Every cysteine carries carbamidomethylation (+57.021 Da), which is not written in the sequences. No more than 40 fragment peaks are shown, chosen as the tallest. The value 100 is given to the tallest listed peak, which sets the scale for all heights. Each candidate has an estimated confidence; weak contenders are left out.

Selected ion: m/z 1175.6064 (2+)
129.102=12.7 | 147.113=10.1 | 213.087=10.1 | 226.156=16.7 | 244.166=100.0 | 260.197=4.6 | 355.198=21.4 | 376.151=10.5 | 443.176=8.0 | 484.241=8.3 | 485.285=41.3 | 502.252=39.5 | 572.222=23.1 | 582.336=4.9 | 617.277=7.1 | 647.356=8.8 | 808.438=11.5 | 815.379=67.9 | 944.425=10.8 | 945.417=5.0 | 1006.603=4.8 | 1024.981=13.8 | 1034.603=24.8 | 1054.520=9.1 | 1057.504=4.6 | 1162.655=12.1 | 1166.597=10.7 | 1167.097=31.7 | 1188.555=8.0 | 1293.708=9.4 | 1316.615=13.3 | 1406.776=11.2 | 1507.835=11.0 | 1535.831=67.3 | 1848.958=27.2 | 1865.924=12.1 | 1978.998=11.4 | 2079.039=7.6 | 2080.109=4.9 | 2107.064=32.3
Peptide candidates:
  RSLQPPELIGAMLEPTDEEPK 99%
Chemical formula: C102H168N26O35S | Precursor error: +4.1 ppm | Intensity explained: 91% | Bond coverage: 12 of 20 | Protein match: X antigen family member 2 (XAGE2, Q96GT9) | Organism: Homo sapiens | Neutral mass: 2349.198 Da | Order not fixed by the main ion series: R1-Q4, P6-E7, G10-A11, P15-T16
Fragment annotation:
| m/z | ion |
|---|---|
| 147.11 | y_1 |
| 244.17 | y_2 |
| 502.25 | y_4 |
| 617.28 | y_5 |
| 815.38 | y_7 |
| 944.43 | y_8 |
| 1057.50 | y_9 |
| 1188.56 | y_10 |
| 1316.62 | y_12 |
| 1865.92 | y_17 |
| 485.29 | b_4 |
| 582.34 | b_5 |
| 808.44 | b_7 |
| 1034.60 | b_9 |
| 1162.66 | b_11 |
| 1293.71 | b_12 |
| 647.36 | b_12++ |
| 1406.78 | b_13 |
| 1535.83 | b_14 |
| 1848.96 | b_17 |
| 2107.06 | b_19 |
| 129.10 | y_1-H2O |
| 226.16 | y_2-H2O |
| 355.20 | y_3-H2O |
| 484.24 | y_4-H2O |
| 1006.60 | a_9 |
| 1507.84 | a_14 |
| 2079.04 | a_19 |
| 1166.60 | prec-H2O++ |
| 1167.10 | prec-NH3++ |
| 443.18 | EPTD internal |
| 572.22 | PTDEE internal |

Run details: Derived from Homo sapiens. Proteolysis was carried out with trypsin. Fragmentation by HCD.